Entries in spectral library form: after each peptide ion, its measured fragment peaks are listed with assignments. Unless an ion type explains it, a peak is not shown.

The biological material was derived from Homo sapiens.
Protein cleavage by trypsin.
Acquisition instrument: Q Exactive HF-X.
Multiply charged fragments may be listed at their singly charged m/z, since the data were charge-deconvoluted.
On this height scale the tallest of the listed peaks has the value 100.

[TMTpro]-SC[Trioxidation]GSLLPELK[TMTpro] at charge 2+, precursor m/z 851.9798
227.103 3 int. PE
305.214 10 intact tag
340.187 2 int. LPE
364.252 4 a_1
392.247 47 b_1
451.320 30 y_1
525.230 5 b_2-H2O
543.241 15 b_2
564.405 20 y_2
600.263 26 b_3
659.300 13 a_4
669.284 54 b_4-H2O
675.436 2 y_3-H2O
687.295 25 b_4
693.447 6 y_3
772.489 3 y_4-H2O
782.369 7 b_5-H2O
790.500 100 y_4
903.585 20 y_5
1016.668 4 y_6
1103.702 3 y_7
1160.724 5 y_8
ID confidence: very likely

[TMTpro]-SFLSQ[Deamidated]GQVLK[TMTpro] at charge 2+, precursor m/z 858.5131
305.214 42 intact tag
364.251 9 a_1
392.246 63 b_1
451.320 100 y_1
511.321 17 a_2
521.306 11 b_2-H2O
539.316 60 b_2
564.405 57 y_2
624.405 19 a_3
652.400 67 b_3
663.473 32 y_3
721.421 9 b_4-H2O
739.432 47 b_4
791.532 13 y_4
848.554 28 y_5
868.475 17 b_5
925.496 24 b_6
977.596 36 y_6
1025.559 13 a_7
1053.555 73 b_7
1064.627 43 y_7
1124.630 9 a_8
1152.623 46 b_8
1177.712 13 y_8
1265.707 37 b_9
1324.783 9 y_9
1716.021 99 p
ID confidence: near certain

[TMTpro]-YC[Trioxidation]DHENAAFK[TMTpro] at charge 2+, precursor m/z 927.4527
110.072 4 Imm-H
305.214 21 intact tag
440.284 29 a_1
451.321 45 y_1
468.279 100 b_1
598.390 40 y_2
619.273 6 b_2
669.427 30 y_3
734.300 34 b_3
740.464 20 y_4
837.480 4 y_5-NH3
843.365 10 a_4
854.508 26 y_5
871.360 8 b_4
965.547 4 y_6-H2O
972.407 5 a_5
983.550 15 y_6
1000.403 13 b_5
1114.445 14 b_6
1120.609 28 y_7
1185.482 11 b_7
1217.619 5 y_8-H2O
1235.637 17 y_8
1256.517 6 b_8
ID confidence: very likely

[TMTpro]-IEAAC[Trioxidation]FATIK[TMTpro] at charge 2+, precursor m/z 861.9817
120.081 2 Imm-F
305.214 22 intact tag
390.304 24 a_1
418.299 61 b_1
451.321 100 y_1
519.347 4 a_2
547.342 44 b_2
564.405 38 y_2
590.384 5 a_3
618.379 43 b_3
647.443 3 y_3-H2O
661.421 8 a_4
665.453 38 y_3
671.406 2 b_4-H2O
689.417 88 b_4
718.480 10 y_4-H2O
736.490 43 y_4
840.410 2 b_5
865.548 6 y_5-H2O
883.559 35 y_5
ID confidence: very likely